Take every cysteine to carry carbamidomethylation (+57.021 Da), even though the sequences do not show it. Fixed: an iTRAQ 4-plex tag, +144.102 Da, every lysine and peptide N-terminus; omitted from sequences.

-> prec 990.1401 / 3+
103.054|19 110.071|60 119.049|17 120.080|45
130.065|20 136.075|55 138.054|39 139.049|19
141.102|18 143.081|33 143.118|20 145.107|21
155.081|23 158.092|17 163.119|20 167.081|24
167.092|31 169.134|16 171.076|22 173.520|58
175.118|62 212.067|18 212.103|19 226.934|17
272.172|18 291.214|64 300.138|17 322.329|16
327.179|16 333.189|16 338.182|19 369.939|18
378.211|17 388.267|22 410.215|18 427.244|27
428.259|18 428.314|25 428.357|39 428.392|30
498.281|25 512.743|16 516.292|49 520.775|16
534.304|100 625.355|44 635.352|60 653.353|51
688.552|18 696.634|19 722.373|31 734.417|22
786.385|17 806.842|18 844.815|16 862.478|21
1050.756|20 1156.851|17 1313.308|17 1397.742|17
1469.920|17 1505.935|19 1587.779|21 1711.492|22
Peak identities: 175.118 (y(1)), 338.182 (y(2)), 534.304 (y(4)), 635.352 (y(5)), 734.417 (y(6)), 862.478 (y(7)), 516.292 (b(4)), 653.353 (b(5)), 327.179 (b(5) 2+), 512.743 (b(8) 2+), 158.092 (y(1)-NH3), 427.244 (b(3)-H2O), 498.281 (b(4)-H2O), 625.355 (a(5)), 110.071 (immonium H), 136.075 (immonium Y)
Best candidate: QATAHCPNSYVNNNDIYQVTPVYR
Probability: 0.90
Alternatives: nothing close
PTMs: only the fixed ones
Calculated monoisotopic mass: 2967.4055 Da
Share of listed intensity explained: 37%
Species: Homo sapiens
Order taken from the database: Q1-A4, C6-N8, S9-Y17, P21-V22

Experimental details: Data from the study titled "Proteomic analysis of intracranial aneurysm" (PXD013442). Origin (species): Homo sapiens. Recorded for this sample: material: brain vessel tissue; groups in itraq mix: control and three intracranial aneurysm subgroups (pooled). Digestion enzyme: trypsin. How were the spectra acquired? On LTQ Orbitrap, using HCD.